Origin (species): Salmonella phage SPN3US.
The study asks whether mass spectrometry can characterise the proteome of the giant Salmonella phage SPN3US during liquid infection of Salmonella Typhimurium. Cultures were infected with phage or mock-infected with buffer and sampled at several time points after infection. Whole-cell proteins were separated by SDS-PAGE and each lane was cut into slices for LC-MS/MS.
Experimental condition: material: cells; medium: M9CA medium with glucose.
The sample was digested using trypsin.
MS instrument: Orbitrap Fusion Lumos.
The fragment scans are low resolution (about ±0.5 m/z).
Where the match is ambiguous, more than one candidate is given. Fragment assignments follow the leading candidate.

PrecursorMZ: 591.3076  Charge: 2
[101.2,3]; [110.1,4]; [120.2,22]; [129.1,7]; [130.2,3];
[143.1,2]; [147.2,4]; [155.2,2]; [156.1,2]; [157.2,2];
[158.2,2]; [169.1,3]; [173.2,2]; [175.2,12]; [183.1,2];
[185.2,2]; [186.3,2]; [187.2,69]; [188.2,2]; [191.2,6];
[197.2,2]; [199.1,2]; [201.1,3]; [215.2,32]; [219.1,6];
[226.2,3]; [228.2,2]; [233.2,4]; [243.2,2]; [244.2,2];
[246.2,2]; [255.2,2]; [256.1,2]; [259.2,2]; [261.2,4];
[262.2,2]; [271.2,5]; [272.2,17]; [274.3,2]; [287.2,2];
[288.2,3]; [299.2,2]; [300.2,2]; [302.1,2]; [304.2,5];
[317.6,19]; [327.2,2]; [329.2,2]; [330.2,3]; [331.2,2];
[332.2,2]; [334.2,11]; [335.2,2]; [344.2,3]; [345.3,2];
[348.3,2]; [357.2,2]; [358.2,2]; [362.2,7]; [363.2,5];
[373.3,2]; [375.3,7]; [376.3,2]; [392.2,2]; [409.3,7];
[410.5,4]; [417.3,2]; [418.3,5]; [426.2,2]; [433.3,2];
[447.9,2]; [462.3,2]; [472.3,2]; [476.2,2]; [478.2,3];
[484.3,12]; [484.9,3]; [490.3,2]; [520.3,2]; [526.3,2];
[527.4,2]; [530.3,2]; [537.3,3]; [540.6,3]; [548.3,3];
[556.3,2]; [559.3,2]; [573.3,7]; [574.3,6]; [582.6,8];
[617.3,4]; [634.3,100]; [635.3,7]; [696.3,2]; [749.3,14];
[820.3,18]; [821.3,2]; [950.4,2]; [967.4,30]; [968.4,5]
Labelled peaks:
* 634.3 = y5
* 187.2 = a2
* 215.2 = b2
* 967.4 = y8
* 120.2 = immonium F
* 317.6 = y5++
* 820.3 = y7
* 272.2 = y2
* 749.3 = y6
* 175.2 = y1
* 484.3 = y8++
* 334.2 = a3
* 409.3 = y3
* 362.2 = b3
* 635.3 = y5 13C
* 968.4 = y8 13C
* 110.1 = immonium H
* 548.3 = b5
* 537.3 = y4
* 344.2 = b3-H2O
* 255.2 = y2-NH3
* 433.3 = b4
* 821.3 = y7 13C
* 392.2 = y3-NH3
Candidate: TLFADPQHPR
Assignment confidence: near certain, 99%
Molecular formula: C53H80N16O15; Precursor error: +1.5 ppm; Share of listed intensity explained: 66%; Bonds covered: 8 of 9; Measured neutral mass: 1180.601 Da; Residues the ladder does not order: T1-L2